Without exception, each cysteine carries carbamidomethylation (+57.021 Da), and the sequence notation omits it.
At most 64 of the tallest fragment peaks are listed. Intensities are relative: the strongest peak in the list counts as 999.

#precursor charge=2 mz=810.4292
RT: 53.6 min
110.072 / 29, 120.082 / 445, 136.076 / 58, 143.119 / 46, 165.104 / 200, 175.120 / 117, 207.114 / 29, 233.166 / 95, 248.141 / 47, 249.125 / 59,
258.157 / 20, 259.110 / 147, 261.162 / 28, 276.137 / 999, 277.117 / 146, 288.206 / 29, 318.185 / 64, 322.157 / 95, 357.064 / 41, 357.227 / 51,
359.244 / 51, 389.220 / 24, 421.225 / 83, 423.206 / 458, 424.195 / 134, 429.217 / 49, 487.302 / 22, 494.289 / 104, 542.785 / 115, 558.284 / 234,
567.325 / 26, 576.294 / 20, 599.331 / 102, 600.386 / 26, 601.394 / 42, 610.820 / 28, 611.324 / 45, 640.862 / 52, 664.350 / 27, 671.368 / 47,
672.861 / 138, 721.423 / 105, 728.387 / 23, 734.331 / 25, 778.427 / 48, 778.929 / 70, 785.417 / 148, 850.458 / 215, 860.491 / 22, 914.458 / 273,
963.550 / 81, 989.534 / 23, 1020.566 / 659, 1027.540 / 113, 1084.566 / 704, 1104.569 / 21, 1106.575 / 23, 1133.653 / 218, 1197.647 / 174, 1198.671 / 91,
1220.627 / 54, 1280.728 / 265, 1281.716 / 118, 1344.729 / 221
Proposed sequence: FQFIGIENIHVM[+15.9949]R (0.99)
Formula: C74H114N20O19S | Precursor mass error: +9.2 ppm | Intensity explained: 82% | Taxon: Homo sapiens | Precursor neutral mass: 1618.844 Da
Fragment matches: imm(H) = 110.072 | imm(F) = 120.082 | y1 = 175.120 | int FI-CO = 233.166 | a2 = 248.141 | y2-CH4SO = 258.157 | b2-NH3 = 259.110 | int FI = 261.162 | b2 = 276.137 | int FIG = 318.185 | y2 = 322.157 | y3-CH4SO = 357.227 | int QFI = 389.220 | y3 = 421.225 | b3 = 423.206 | y4-CH4SO = 494.289 | y9++ = 542.785 | y4 = 558.284 | y10-CH4SO++ = 567.325 | b5-NH3 = 576.294 | y10++ = 599.331 | y11-CH4SO++ = 640.862 | y11-NH3++ = 664.350 | y5 = 671.368 | y11++ = 672.861 | y12-NH3++ = 728.387 | precursor-CH4SO++ = 778.427 | precursor-CH4SO++ M+1 = 778.929 | y6 = 785.417 | y7-CH4SO = 850.458 | y7 = 914.458 | y8-CH4SO = 963.550 | y9-CH4SO = 1020.566 | y8 = 1027.540 | y9 = 1084.566 | y10-CH4SO = 1133.653 | y10 = 1197.647 | y11-CH4SO = 1280.728 | y11 = 1344.729

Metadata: The sample derives from Homo sapiens. Enzyme used for proteolysis: trypsin. Precursors were fragmented using HCD.